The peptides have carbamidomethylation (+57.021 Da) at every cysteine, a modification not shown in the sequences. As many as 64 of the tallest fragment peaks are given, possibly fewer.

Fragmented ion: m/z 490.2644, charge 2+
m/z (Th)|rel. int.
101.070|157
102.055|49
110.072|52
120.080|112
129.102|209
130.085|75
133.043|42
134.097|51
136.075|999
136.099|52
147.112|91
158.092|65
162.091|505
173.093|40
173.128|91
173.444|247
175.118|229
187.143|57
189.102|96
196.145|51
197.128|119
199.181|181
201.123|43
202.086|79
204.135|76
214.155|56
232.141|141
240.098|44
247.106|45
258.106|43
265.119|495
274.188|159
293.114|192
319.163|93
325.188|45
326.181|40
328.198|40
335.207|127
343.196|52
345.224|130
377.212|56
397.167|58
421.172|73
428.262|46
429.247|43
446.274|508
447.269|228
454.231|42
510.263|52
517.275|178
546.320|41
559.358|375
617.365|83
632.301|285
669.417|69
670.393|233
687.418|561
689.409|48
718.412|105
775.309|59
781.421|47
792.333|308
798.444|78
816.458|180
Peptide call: YEQITLGR
Confidence: very high, 99%
Could also be: none found
Mods: none | Elemental formula: C43H70N12O14 | Theoretical neutral mass: 978.5134 Da | Error: +0.8 ppm | Taxon: Fusobacterium nucleatum
Fragment annotation:
- Q immonium, 101.070
- E immonium, 102.055
- Y immonium, 136.075
- y1-NH3, 158.092
- y1, 175.118
- y2, 232.141
- a2, 265.119
- b2, 293.114
- int(QIT-H2O), 325.188
- y3-NH3, 328.198
- y6-H2O²⁺, 335.207
- int(QIT), 343.196
- y3, 345.224
- b3, 421.172
- y4-H2O, 428.262
- y4-NH3, 429.247
- y4, 446.274
- y5, 559.358
- y6-NH3, 670.393
- y6, 687.418
- y7-H2O, 798.444
- y7, 816.458

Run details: Source species: Fusobacterium nucleatum subsp. nucleatum ATCC 23726. Recorded for this sample: strain: ATCC 23726. Digest: trypsin. The fragmentation method was HCD, and the measurements were made on Orbitrap Fusion.